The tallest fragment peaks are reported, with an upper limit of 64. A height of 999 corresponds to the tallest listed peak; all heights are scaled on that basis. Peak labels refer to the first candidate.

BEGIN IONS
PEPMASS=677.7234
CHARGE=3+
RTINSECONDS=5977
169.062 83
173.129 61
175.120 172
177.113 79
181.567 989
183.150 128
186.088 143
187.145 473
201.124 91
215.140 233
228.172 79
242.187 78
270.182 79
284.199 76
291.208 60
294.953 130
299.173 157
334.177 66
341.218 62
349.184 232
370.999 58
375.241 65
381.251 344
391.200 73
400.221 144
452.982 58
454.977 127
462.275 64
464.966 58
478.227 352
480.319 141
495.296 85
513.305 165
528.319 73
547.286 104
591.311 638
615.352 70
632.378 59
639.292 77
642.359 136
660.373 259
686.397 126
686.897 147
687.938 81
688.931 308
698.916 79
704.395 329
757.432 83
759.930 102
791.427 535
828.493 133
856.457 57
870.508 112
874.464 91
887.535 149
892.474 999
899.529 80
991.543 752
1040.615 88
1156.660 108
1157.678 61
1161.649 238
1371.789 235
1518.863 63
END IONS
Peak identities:
175.120: y1+
349.184: y3+
478.227: y4+
591.311: y5+
704.395: y6+
791.427: y7+
892.474: y8+
991.543: y9+
1161.649: y10+
1371.789: y12+
686.397: y12++
1518.863: y13+
759.930: y13++
215.140: b2+
400.221: b4+
513.305: b5+
660.373: b6+
757.432: b7+
870.508: b8+
1040.615: b9+
874.464: y8-H2O+
495.296: b5-H2O+
642.359: b6-H2O+
187.145: a2+
632.378: a6+
173.129: int. VT-CO
186.088: int. GQ
201.124: int. VT
242.187: int. K(+42.01)V-CO
270.182: int. K(+42.01)V
284.199: int. IK(+42.01)
299.173: int. LGQ
381.251: int. PIK(+42.01)
480.319: int. PIK(+42.01)V
528.319: int. FPIK(+42.01)
686.897: y12++ 13C
Possible peptides:
1. TLGQIFPIK(+42.01)VTSLLESSR: confident, 99%
Theoretical neutral mass: 2030.1412 Da | Explained intensity: 70% | Protein match: Autophagy-related protein 18 (ATG18, P43601) | Neutral mass: 2030.148 Da

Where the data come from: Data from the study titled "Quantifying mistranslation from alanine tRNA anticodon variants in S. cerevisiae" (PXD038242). The biological material was derived from Saccharomyces cerevisiae. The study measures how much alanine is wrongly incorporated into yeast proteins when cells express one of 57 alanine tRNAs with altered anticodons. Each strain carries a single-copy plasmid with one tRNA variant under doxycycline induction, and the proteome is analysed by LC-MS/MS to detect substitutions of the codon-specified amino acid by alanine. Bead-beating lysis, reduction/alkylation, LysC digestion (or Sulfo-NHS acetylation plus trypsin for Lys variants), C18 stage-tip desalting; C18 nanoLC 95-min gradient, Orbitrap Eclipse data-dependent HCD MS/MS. Recorded for this sample: material: cells; medium: medium lacking leucine and uracil. The proteins had been digested by trypsin. Data were collected with HCD fragmentation on Orbitrap Eclipse.